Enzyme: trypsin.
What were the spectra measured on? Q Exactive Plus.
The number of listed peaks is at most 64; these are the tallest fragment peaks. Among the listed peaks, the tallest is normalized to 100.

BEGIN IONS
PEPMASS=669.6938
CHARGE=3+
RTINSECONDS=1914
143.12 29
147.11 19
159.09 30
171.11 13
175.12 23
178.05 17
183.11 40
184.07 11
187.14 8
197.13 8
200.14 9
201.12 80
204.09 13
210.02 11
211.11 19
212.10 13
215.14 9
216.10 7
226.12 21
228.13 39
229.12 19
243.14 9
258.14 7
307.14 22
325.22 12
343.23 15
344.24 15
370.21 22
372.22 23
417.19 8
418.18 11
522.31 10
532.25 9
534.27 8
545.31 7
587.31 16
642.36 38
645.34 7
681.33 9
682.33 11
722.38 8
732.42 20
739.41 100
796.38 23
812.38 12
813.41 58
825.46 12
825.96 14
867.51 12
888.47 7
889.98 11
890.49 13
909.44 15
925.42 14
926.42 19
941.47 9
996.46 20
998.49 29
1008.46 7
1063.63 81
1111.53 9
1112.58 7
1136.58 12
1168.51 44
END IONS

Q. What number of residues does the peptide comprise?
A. It has 17 residues.

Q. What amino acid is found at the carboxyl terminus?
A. R (arginine).

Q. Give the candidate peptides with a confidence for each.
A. EVEWGTNKPVKPPLQER
P(correct): 99%
Competing matches: none close

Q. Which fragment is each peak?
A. imm(W) at 159.09; y1 at 175.12; int(PV) at 197.13; a2 at 201.12; b2-H2O at 211.11; int(TN) at 216.10; b2 at 229.12; int(NK) at 243.14; int(KPV) at 325.22; y6^2+ at 370.21; y4 at 545.31; y5 at 642.36; y6-NH3 at 722.38; y13^2+ at 732.42; y6 at 739.41; y14^2+ at 825.46; y14^2+ iso1 at 825.96; y7 at 867.51; y15^2+ at 889.98; y15^2+ iso1 at 890.49; y9 at 1063.63

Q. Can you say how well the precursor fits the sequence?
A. The mass error is +0.5 ppm, as the calculated m/z is 669.6935.

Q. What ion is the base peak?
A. The ion y6 accounts for m/z 739.41: the last 6 residues (PPLQER), charge 1+.

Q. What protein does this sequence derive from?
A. Acrosin (ACR, Q9GL10), residues 105 to 121 (other genes whose proteins hold it: 1).

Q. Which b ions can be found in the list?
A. b2.